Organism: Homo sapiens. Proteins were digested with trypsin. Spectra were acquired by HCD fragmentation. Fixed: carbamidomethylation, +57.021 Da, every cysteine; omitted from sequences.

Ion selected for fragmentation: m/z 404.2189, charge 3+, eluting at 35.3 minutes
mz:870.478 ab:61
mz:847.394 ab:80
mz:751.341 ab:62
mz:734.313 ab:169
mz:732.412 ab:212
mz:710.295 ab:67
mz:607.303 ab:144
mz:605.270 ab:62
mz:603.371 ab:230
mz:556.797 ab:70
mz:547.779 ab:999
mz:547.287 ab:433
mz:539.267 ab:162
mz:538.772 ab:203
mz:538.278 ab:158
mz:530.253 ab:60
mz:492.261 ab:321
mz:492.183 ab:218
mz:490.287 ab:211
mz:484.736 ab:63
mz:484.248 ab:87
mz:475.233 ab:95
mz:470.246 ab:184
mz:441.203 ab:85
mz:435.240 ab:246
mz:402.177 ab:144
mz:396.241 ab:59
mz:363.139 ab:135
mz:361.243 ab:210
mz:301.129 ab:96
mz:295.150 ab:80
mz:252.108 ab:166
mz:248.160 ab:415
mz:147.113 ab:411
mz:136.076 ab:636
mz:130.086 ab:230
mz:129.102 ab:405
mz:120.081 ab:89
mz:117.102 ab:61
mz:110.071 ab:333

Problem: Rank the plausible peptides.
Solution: VQNHEIELTK
Confidence in the match: 99%

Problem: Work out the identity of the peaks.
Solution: 110.071 H immonium, 129.102 y1-18, 130.086 y1-17, 147.113 y1, 248.160 y2, 252.108 internal NH, 361.243 y3, 435.240 y7^2, 490.287 y4, 492.261 y8^2, 547.287 y9-18^2, 547.779 y9-17^2, 603.371 y5, 732.412 y6

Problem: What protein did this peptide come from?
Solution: Phospholipid-transporting ATPase IG (ATP11C, Q8NB49), residues 576 to 585.

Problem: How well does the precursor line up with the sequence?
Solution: We calculate m/z 404.2191, so the error is -0.4 ppm.

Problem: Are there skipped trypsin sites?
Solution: No site was missed.